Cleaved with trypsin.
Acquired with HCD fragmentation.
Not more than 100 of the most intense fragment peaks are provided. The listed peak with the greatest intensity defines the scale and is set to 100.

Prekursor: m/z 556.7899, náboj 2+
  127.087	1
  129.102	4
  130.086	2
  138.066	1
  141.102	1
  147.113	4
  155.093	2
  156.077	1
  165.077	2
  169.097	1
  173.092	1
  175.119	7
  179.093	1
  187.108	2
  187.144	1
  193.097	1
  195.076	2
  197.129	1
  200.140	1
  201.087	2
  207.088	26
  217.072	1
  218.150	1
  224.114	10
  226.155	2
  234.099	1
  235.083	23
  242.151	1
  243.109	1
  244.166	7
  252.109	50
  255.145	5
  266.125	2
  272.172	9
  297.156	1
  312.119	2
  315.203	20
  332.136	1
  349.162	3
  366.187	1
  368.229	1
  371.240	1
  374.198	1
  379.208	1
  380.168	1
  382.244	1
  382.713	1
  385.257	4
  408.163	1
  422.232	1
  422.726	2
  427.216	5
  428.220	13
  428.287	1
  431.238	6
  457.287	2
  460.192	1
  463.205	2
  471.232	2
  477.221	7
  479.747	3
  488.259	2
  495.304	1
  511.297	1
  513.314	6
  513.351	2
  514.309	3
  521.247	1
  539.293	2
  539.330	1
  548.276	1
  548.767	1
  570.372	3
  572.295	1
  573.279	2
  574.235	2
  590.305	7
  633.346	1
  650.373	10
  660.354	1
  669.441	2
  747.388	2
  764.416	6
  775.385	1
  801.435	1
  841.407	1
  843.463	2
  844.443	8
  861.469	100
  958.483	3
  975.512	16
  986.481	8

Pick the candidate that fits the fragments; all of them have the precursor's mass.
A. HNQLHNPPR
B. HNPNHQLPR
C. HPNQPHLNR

The answer is B, HNPNHQLPR. Matched b and y ion counts: 9 for A, 15 for B and 7 for C.

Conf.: secure, 99%
Peak identities: y7 (861.469) | b2 (252.109) | b2-NH3 (235.083) | y8 (975.512) | a2 (224.114) | y5 (650.373) | y2 (272.172) | y7-NH3 (844.443) | int PNHQL (590.305) | y1 (175.119) | int PNHQ (477.221) | y4 (513.314) | y7++ (431.238) | y6 (764.416) | y2-NH3 (255.145) | y3 (385.257) | b3 (349.162) | y8-NH3++ (479.747) | y8-NH3 (958.483) | y6-NH3 (747.388) | y8++ (488.259) | int HQ (266.125) | y7-NH3++ (422.726) | b4 (463.205) | y5-NH3 (633.346) | int QL (242.151) | y6++ (382.713) | y4-H2O (495.304) | b3-NH3 (332.136) | precursor-NH3++ (548.276) | y6-NH3++ (374.198) | int HQL (379.208) | y3-NH3 (368.229) | int NHQ (380.168) | b7 (841.407) | b2-H2O (234.099)